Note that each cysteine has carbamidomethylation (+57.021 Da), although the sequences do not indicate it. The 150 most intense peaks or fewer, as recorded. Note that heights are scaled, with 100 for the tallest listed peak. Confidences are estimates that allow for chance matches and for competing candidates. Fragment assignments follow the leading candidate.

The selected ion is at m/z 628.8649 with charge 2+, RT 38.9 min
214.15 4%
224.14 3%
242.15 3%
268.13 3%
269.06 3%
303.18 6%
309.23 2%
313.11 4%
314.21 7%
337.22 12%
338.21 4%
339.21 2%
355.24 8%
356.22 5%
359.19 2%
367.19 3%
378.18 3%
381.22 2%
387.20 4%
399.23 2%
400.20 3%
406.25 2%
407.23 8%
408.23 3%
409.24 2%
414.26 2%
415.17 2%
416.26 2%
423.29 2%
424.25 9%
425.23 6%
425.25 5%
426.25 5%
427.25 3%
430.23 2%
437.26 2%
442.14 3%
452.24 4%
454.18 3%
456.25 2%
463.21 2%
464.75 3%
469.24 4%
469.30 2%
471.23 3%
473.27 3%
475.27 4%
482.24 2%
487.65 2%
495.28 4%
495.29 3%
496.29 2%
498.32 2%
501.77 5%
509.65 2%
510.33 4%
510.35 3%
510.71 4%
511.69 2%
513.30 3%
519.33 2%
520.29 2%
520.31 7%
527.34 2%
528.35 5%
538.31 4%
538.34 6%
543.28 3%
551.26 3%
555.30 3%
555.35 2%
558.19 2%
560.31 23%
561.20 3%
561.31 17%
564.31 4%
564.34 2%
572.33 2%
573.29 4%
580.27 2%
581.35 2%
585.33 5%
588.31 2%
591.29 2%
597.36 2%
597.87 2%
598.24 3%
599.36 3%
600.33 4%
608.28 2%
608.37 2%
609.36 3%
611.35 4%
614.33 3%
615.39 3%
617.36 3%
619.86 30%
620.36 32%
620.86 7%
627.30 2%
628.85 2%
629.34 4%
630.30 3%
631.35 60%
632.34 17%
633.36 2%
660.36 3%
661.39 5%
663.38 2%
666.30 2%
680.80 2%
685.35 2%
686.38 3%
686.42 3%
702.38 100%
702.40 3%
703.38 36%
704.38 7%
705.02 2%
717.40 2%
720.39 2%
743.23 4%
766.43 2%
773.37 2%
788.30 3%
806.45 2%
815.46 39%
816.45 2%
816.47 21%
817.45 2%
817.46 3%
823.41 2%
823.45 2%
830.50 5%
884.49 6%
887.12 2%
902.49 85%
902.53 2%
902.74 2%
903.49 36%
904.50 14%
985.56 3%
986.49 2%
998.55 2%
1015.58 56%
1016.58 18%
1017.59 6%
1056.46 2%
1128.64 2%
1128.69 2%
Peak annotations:
- 214.15: a2
- 224.14: b2-H2O
- 242.15: b2
- 303.18: y2
- 337.22: b3-H2O
- 338.21: b3-NH3
- 355.24: b3
- 399.23: y3-NH3
- 416.26: y3
- 424.25: b4-H2O
- 425.23: b4-NH3
- 456.25: y4-NH3
- 473.27: y4
- 538.31: b5-NH3
- 543.28: y5-NH3
- 555.35: b5
- 560.31: y5
- 561.31: y5 isotope
- 608.37: b6-H2O
- 609.36: b6-NH3
- 614.33: y6-NH3
- 619.86: prec-H2O++
- 620.36: prec-NH3++
- 620.86: prec-NH3++ isotope
- 631.35: y6
- 685.35: y7-NH3
- 702.38: y7
- 766.43: b8-H2O
- 815.46: y8
- 823.45: b9-H2O
- 884.49: y9-H2O
- 902.49: y9
- 903.49: y9 isotope
- 904.50: y9 2nd isotope
- 998.55: y10-NH3
- 1015.58: y10
- 1016.58: y10 isotope
- 1017.59: y10 2nd isotope
Candidates, best first:
1. QLLSLAASGLQR | weak
2. QLLSLAASGIQR | weak
Precursor neutral mass: 1255.715 Da

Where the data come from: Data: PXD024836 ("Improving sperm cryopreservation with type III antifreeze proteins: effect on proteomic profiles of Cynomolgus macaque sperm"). Experimental condition: organism: Macaca fascicularis; material: sperm. The protein sample was treated with trypsin for digestion. Which instrument? timsTOF Pro.